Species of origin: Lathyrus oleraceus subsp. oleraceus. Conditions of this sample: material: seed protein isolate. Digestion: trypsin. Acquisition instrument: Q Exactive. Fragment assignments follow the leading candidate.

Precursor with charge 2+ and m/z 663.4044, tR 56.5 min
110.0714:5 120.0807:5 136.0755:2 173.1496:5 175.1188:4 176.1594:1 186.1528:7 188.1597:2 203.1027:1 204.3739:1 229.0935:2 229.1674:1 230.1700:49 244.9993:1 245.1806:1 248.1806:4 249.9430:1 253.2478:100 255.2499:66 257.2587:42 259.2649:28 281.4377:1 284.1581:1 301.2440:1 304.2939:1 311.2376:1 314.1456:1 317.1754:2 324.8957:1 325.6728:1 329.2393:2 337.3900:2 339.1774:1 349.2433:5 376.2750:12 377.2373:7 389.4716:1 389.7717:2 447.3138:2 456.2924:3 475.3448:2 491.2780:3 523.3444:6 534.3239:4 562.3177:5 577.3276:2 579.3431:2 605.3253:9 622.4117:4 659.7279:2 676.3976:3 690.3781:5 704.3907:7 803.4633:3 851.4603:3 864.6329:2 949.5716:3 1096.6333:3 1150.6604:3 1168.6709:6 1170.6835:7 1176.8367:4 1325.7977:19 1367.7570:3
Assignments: 120.0807 [immonium F], 230.1700 [cleaved tag], 349.2433 [a1], 376.2750 [y1], 377.2373 [b1], 475.3448 [y2], 491.2780 [b2], 577.3276 [a3], 605.3253 [b3], 622.4117 [y3], 676.3976 [a4], 704.3907 [b4], 851.4603 [b5], 949.5716 [y6], 1325.7977 [prec]
Call: (+229.16)-FNNVFVK(+229.16)
Estimated confidence: 90%
Modifications: a TMT 6/10/11-plex tag on the N-terminus and a TMT 6/10/11-plex tag on K7
Formula: C58[13C]8H102N12[15N]2O14
Monoisotopic mass: 1324.7909 Da
Error: +2.5 ppm
Share of listed intensity explained: 27%
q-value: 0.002
Organism: Pisum sativum
Neutral mass: 1324.794 Da